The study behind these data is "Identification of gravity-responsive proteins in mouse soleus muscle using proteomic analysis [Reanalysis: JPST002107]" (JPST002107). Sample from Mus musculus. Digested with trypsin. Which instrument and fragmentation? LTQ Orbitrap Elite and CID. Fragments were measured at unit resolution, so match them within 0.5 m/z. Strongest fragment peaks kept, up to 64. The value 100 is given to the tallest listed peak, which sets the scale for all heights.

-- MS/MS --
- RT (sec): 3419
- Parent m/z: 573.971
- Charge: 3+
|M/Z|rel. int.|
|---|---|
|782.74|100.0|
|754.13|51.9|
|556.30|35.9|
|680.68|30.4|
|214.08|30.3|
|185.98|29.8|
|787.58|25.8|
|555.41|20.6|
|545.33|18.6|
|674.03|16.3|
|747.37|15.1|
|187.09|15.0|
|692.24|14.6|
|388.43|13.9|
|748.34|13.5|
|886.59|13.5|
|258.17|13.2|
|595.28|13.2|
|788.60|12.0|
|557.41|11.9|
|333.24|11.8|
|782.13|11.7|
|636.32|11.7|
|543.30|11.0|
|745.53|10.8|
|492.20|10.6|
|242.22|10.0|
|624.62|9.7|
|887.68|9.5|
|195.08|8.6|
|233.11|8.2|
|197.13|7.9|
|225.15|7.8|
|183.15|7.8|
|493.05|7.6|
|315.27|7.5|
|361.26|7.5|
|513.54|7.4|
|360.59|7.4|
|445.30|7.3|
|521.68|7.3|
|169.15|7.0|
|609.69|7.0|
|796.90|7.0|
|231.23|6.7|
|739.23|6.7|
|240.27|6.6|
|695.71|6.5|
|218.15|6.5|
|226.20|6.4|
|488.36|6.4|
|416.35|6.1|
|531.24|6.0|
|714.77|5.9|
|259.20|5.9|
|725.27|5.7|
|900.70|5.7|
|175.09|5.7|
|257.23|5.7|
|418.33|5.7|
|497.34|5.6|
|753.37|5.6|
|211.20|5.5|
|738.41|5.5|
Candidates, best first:
#1 GVGFGLVDSEK(+57.02)DAAVAK - possible, 45%
#2 GVGFGLVDSE(+57.02)KDAAVAK - unlikely, 15%
#3 GVGFGLVD(+57.02)SEKDAAVAK - unlikely, 5%
Precursor neutral mass: 1718.891 Da
Peak labels (best match): y4(2+) = 195.08 | b3 = 214.08 | y2 = 218.15 | a4 = 333.24 | b4 = 361.26 | y4 = 388.43 | b5 = 418.33 | y9(2+) = 488.36 | y16(3+) = 555.41 | y11(2+) = 595.28 | y13(2+) = 680.68 | b8 = 745.53 | y14(2+) = 754.13 | y15(2+) = 782.74 | b16(2+) = 787.58